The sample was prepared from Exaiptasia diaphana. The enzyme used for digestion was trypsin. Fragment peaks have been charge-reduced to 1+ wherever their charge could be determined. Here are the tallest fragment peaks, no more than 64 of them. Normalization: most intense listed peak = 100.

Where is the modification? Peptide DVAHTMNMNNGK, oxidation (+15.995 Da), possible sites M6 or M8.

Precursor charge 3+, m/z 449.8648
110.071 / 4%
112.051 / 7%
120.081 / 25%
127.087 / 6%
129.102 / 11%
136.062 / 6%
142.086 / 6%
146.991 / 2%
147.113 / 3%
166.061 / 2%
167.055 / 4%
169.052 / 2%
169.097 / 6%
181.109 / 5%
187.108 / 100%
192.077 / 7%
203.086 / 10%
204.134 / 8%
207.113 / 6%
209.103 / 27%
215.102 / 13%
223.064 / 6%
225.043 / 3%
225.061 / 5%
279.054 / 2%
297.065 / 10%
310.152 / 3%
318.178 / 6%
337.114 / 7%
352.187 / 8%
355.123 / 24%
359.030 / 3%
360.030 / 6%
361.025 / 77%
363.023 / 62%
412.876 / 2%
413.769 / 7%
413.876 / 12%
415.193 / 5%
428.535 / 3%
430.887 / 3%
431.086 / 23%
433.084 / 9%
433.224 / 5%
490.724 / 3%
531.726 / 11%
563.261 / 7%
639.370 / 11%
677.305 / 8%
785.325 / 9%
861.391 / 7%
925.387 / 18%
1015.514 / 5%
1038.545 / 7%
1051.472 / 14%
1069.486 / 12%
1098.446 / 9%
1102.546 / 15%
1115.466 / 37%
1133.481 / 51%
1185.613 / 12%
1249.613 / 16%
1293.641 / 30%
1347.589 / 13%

The peptide is DVAHTM(+15.99)NMNNGK; the site is M6. The site that agrees with y5+ at 563.261, y6+ at 677.305 and b7+ at 785.325 is M6 and not M8.

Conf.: almost certain, 99%
Annotated peaks:
147.113,y1+
204.134,y2+
318.178,y3+
563.261,y5+
677.305,y6+
925.387,y8+
531.726,y9++
1133.481,y10+
215.102,b2+
785.325,b7+
129.102,y1-H2O+
415.193,y4-NH3+
861.391,y8-CH4SO+
1069.486,y10-CH4SO+
1115.466,y10-H2O+
187.108,a2+
428.535,precursor-CH4SO+++
310.152,AHT internal
110.071,H immonium